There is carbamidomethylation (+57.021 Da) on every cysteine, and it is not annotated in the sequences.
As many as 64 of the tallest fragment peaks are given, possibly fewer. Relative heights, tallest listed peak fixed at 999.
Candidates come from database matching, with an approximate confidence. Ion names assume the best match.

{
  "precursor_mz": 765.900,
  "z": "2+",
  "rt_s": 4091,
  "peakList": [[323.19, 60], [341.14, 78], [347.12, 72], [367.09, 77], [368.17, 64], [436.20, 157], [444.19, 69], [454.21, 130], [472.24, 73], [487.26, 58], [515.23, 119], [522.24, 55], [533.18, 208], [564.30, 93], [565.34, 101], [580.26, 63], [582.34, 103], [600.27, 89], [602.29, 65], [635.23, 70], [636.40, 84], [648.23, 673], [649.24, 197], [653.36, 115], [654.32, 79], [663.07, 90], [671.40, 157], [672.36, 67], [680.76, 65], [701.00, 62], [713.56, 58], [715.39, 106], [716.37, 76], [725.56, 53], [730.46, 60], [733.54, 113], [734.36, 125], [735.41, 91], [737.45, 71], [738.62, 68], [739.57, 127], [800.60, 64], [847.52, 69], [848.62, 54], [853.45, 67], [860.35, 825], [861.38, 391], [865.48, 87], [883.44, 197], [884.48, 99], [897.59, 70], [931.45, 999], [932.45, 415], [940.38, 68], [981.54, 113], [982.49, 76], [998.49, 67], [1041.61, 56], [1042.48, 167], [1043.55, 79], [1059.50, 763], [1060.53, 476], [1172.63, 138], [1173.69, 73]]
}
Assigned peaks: {"y3": 347.12, "y5": 533.18, "y6": 648.23, "y8": 860.35, "y9": 931.45, "y10": 1059.50, "y11": 1172.63, "y14^2": 737.45, "b5": 472.24, "b6": 600.27, "b7": 671.40, "b9": 883.44, "b10": 998.49, "y5-H2O": 515.23, "y10-NH3": 1042.48, "b4-H2O": 341.14, "b5-H2O": 454.21, "b6-H2O": 582.34, "b7-H2O": 653.36, "b9-H2O": 865.48, "b10-NH3": 981.54, "a5": 444.19, "y6 iso1": 649.24, "b7 iso1": 672.36, "y8 iso1": 861.38, "b9 iso1": 884.48, "y9 iso1": 932.45, "b10-NH3 iso1": 982.49, "y10-NH3 iso1": 1043.55, "y10 iso1": 1060.53, "y11 iso1": 1173.69}
Best hit: GLSTLQAVLDS[+27.9949]AAEK, 0.85
Calculated mass: 1529.7937 Da; Bonds covered: 8 of 14; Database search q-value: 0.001; Precursor neutral mass: 1529.785 Da; Order taken from the database: L2-T4, V8-L9, S11-A12, A13-K15

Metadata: The study's record names Mus musculus and Rattus norvegicus. Sample details: method: Orbitrap Elite, nanoLC-MS/MS, CID top-10, positive; genotype: wild type; treatment: affinity purification with anti-GluA1-4 antibody mix. Peptides were produced with trypsin as the protease. Dissociation method: CID. Expect fragment mass errors of up to 0.5 m/z.